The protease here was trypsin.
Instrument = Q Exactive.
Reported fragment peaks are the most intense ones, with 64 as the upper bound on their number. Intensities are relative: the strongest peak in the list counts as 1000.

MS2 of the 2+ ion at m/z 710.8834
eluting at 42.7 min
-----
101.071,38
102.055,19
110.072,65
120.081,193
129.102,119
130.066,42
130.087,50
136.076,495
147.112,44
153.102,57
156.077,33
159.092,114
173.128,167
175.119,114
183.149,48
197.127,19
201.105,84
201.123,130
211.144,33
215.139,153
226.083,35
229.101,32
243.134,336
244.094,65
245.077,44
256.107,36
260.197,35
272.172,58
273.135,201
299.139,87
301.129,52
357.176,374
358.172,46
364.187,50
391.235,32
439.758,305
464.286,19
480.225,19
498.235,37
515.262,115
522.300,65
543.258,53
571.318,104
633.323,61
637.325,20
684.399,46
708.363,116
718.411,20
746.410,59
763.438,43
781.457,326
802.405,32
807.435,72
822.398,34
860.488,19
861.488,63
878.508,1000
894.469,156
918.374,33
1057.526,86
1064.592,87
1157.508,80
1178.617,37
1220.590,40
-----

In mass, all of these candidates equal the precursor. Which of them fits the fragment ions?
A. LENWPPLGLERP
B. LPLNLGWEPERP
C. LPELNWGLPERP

(A)
Counting the matched b and y ions gives 11 for A, 2 for B and 2 for C.

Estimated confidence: 99%
Annotation:
mz,ion
102.055,immonium E
159.092,immonium W
183.149,int(PL-28)
211.144,int(PL)
215.139,a2
226.083,int(EN-18)
243.134,b2
244.094,int(EN)
272.172,y2
273.135,int(NW-28)
301.129,int(NW)
357.176,b3
391.235,y7^2+
439.758,y8^2+
515.262,a4
543.258,b4
571.318,y5
684.399,y6
763.438,y7-18
781.457,y7
861.488,y8-17
878.508,y8
1064.592,y9